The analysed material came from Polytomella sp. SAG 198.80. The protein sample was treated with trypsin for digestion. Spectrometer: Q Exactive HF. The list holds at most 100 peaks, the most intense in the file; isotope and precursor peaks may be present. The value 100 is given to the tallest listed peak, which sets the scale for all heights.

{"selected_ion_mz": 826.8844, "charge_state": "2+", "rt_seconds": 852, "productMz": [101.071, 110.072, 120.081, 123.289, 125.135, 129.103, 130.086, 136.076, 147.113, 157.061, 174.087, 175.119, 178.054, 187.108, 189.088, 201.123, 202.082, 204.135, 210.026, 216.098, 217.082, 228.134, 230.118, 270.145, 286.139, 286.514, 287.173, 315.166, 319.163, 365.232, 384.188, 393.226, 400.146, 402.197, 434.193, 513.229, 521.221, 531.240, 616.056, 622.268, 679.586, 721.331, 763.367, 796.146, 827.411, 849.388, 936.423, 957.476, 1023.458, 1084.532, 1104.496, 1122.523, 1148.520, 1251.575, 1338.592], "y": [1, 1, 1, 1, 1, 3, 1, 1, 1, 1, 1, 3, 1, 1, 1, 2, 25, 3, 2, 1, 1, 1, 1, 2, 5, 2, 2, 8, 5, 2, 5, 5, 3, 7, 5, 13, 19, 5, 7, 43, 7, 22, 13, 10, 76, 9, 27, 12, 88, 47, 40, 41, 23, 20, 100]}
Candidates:
- SNISEVSSQVTSDDGK [99%]
Mods: none | Formula: C65H109N19O31 | Calculated monoisotopic mass: 1651.7537 Da | Matched intensity: 69% | Precursor neutral mass: 1651.754 Da | Residues whose order the peaks leave open: S1-N2
Marked peaks: y1 147.113, y2 204.135, y3 319.163, y4 434.193, y5 521.221, y6 622.268, y7 721.331, y8 849.388, y9 936.423, y10 1023.458, y11 1122.523, y12 1251.575, y13 1338.592, b2 202.082, b3 315.166, b4 402.197, b5 531.240, y1-18 129.103, y1-17 130.086, y2-17 187.108, y11-18 1104.496, b4-18 384.188, b5-18 513.229, a2 174.087, a3 287.173, int TS 189.088, int IS 201.123, int SQ 216.098, int SE 217.082, int NI 228.134, immonium Q 101.071